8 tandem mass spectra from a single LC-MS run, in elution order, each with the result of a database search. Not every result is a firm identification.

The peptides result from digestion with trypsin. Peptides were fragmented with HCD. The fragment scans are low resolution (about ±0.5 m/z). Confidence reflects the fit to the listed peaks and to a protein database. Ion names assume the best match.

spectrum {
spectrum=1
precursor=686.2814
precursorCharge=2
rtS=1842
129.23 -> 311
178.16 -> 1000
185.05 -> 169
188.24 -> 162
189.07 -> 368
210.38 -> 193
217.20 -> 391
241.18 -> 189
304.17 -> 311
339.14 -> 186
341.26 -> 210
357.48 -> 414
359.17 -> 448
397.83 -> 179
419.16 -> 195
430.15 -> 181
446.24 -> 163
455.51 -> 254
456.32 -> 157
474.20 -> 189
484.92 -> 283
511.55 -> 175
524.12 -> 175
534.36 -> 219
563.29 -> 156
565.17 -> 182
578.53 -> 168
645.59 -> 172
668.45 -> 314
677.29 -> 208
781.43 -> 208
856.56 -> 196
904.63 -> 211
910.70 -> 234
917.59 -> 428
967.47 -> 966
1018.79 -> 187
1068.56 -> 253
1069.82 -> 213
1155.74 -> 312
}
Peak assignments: y7 at 781.43 | y9 +GE at 967.47 | y10 +T at 1068.56 | y11 +S at 1155.74 | y11(2+) at 578.53 | b2 +TD at 217.20 | b3 +S at 304.17 | y1-H2O at 129.23 | a2 at 189.07 | a6 at 563.29 | p-H2O(2+) at 677.29
Plausible peptides:
* TDSTGEDGDFAEK, fairly confident, 90%
Elemental formula: C55H82N14O27; Share of listed intensity explained: 33%; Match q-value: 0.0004; Protein: Probable 2,3-bisphosphoglycerate-independent phosphoglycerate mutase (apgM, Q9RSA0); Residues the ladder does not order: T1-D2, G5-E6, D7-K13

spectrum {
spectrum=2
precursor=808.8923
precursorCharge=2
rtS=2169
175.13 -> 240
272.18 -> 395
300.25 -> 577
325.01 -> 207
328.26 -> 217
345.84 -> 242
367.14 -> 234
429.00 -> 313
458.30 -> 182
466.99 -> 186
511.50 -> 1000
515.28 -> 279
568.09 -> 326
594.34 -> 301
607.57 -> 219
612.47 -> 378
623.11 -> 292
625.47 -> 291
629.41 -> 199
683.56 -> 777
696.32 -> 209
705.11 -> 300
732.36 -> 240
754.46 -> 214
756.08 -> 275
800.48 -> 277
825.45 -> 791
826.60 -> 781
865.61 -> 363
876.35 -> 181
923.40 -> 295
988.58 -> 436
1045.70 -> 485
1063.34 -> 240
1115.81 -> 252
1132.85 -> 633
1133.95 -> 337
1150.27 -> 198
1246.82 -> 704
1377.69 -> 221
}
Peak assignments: y1 +R at 175.13 | y2 +P at 272.18 | y5 +PAA at 511.50 | y6 +T at 612.47 | y7 +A at 683.56 | y8 +A at 754.46 | y9 +A at 825.45 | y10 +Y at 988.58 | y11 +G at 1045.70 | y12 +S at 1132.85 | y13 +N at 1246.82 | b4 at 300.25 | b8 at 629.41 | y12-NH3 at 1115.81 | y12 iso1 at 1133.95
Plausible peptides:
* GAGNANSGYAAATPAAPR, confident, 99%
Elemental formula: C67H105N23O24; Share of listed intensity explained: 52%; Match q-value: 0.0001; Protein: Single-stranded DNA-binding protein (ssb, Q9RY51); Residues the ladder does not order: G1-N4, P14-A16

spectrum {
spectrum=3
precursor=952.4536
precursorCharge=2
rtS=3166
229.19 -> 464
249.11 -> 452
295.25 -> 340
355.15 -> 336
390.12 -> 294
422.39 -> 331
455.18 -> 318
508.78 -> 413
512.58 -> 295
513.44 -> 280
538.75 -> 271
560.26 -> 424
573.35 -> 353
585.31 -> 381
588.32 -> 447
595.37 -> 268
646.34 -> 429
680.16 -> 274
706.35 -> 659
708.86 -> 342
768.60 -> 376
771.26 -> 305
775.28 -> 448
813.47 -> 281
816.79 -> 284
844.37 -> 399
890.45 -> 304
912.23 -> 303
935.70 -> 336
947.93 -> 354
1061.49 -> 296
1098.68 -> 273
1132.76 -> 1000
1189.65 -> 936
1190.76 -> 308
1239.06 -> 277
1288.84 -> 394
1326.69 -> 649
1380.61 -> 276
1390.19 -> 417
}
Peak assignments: y6 at 706.35 | y8 +AL at 890.45 | y10 +GN at 1061.49 | y11 +A at 1132.76 | y12 +G at 1189.65 | y12(2+) at 595.37 | y13 +V at 1288.84 | b5-NH3 at 512.58 | y12 iso1 at 1190.76
Plausible peptides:
* IETQGSVGAGNALSDDDVR, fairly confident, 90%
Elemental formula: C76H126N24O33; Share of listed intensity explained: 29%; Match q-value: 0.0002; Protein: PTS system, fructose-specific IIBC component (DR_B0073, Q9RZP7); Residues the ladder does not order: I1-S6, G10-N11, A12-L13, S14-R19

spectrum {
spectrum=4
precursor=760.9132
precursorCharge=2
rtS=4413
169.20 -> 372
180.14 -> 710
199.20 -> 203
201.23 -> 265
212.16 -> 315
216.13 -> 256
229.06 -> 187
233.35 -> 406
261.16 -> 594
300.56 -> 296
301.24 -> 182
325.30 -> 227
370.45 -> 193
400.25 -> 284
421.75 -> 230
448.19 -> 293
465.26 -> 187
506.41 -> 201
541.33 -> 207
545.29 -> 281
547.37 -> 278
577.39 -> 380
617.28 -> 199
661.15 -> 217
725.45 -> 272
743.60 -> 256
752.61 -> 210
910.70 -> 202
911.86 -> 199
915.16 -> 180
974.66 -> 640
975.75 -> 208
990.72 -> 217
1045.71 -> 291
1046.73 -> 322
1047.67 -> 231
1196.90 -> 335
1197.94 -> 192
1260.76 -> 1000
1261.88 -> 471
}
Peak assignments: y5 at 577.39 | y10 at 974.66 | y11 +A at 1045.71 | y14 +SGA at 1260.76 | b2 +LM(+15.99) at 261.16 | b6 at 547.37 | a2 at 233.35 | y10 iso1 at 975.75 | y14 iso1 at 1261.88
Plausible peptides:
* LM(+15.99)SGAAGGALVLM(+15.99)GLK, fairly confident, 90%
Elemental formula: C65H117N17O20S2; Share of listed intensity explained: 35%; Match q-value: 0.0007; Protein: Coenzyme Q-binding protein COQ10 START domain-containing protein (DR_2377, Q9RRV8); Residues the ladder does not order: L1-M2, S3-A5, G7-V11, L12-K16

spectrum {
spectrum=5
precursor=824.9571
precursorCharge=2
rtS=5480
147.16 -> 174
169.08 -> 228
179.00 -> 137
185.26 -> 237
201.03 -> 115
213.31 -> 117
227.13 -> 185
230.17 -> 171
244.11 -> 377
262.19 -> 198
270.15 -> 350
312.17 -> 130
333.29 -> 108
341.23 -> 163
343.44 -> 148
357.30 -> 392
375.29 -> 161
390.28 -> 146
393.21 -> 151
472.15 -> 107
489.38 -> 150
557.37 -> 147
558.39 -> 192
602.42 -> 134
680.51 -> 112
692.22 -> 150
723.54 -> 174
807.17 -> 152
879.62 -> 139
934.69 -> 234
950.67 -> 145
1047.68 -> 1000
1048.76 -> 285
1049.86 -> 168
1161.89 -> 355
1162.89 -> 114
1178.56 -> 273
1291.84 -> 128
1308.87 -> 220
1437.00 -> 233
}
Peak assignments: y1 +K at 147.16 | y6 at 723.54 | y8 +GV at 879.62 | y9 +A at 950.67 | y10 +P at 1047.68 | y11 +N at 1161.89 | y12 +F at 1308.87 | y14 +GA at 1437.00 | b2 +VI at 213.31 | b3 +G at 270.15 | b4 +A at 341.23 | b6 +FN at 602.42 | y12-NH3 at 1291.84 | a2 at 185.26 | y10 iso1 at 1048.76 | y11 iso1 at 1162.89
Plausible peptides:
* VIGAFNPAGVQITSFK, confident, 99%
Elemental formula: C77H121N19O21; Share of listed intensity explained: 48%; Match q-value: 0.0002; Protein: Polyphosphate kinase-2-related domain-containing protein (DR_0132, Q9RY20); Residues the ladder does not order: V1-I2, G9-V10, Q11-F15

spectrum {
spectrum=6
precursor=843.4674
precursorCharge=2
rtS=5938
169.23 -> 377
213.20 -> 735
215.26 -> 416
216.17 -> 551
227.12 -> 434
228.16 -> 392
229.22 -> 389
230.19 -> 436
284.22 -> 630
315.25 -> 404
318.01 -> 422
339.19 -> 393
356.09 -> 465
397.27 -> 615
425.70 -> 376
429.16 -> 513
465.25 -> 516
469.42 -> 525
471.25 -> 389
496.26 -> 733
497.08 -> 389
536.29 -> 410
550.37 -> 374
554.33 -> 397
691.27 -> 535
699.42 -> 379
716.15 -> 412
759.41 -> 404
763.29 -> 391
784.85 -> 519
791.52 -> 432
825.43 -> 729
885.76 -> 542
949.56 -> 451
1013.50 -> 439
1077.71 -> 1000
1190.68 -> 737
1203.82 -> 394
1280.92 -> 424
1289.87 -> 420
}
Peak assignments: y7 at 763.29 | y9 +DA at 949.56 | y10 +Q at 1077.71 | y11 +I at 1190.68 | y12 +V at 1289.87 | b2 +LV at 213.20 | b4 +LA at 397.27 | b5 +V at 496.26
Plausible peptides:
* LVLAVIQDADAAALM(+15.99)R, fairly confident, 90%
Elemental formula: C73H128N20O23S; Share of listed intensity explained: 26%; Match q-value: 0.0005; Protein: Transcriptional regulator (DR_1423, Q9RUG3); Residues the ladder does not order: L1-V2, L3-A4, D8-A9, D10-R16

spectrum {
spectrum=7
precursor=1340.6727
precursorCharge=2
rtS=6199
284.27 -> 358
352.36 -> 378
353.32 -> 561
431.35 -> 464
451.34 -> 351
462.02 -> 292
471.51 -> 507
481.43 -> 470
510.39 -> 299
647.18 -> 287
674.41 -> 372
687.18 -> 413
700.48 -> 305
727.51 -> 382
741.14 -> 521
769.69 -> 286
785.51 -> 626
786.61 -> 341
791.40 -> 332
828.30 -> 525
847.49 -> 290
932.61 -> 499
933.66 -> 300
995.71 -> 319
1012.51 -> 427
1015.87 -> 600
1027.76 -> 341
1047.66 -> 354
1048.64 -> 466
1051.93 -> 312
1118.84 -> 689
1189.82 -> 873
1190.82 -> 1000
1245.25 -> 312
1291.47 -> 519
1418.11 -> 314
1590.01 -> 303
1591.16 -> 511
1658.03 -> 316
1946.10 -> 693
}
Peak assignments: y4 at 431.35 | y13(2+) at 674.41 | y19 at 1946.10 | b10 at 1047.66
Plausible peptides:
* ANTTVTFPSQGDNFVFNVGGPVGLNK, tentative, 60%
* ESDKWGAASSEDLLAVIGRQGYTAR, doubtful, 10%
The fragments do not clearly separate these candidates.

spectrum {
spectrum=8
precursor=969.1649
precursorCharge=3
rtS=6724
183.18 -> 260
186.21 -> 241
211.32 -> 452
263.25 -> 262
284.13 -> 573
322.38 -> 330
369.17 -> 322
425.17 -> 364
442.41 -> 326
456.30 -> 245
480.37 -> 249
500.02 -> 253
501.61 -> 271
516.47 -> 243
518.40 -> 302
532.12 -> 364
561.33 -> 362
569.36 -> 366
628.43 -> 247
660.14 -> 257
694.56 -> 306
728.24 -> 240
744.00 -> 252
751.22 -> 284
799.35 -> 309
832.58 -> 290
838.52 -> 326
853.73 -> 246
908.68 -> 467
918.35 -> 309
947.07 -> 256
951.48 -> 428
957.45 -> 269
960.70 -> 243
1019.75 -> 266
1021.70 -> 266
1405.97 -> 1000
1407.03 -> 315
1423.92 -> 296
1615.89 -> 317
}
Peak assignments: y2 +FR at 322.38 | y8 at 1021.70 | y12 at 1405.97 | y14 +PL at 1615.89 | b3 +AVI at 284.13 | b5 +AY at 518.40 | b10 at 1019.75 | b14(2+) at 694.56 | b15(2+) or y13-H2O(2+) at 751.22 | y7 or y16(2+) at 908.68 | y12 iso1 at 1407.03
Plausible peptides:
* AVIAYSEGVEASLPLPADTLVEQETFR, fairly confident, 90%
Elemental formula: C130H205N31O44; Share of listed intensity explained: 34%; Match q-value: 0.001; Protein: DNA-directed RNA polymerase subunit beta' (rpoC, Q9RVW0); Residues the ladder does not order: A1-I3, A4-Y5, S6-E10, A11-L13, P16-T19, L20-T25, F26-R27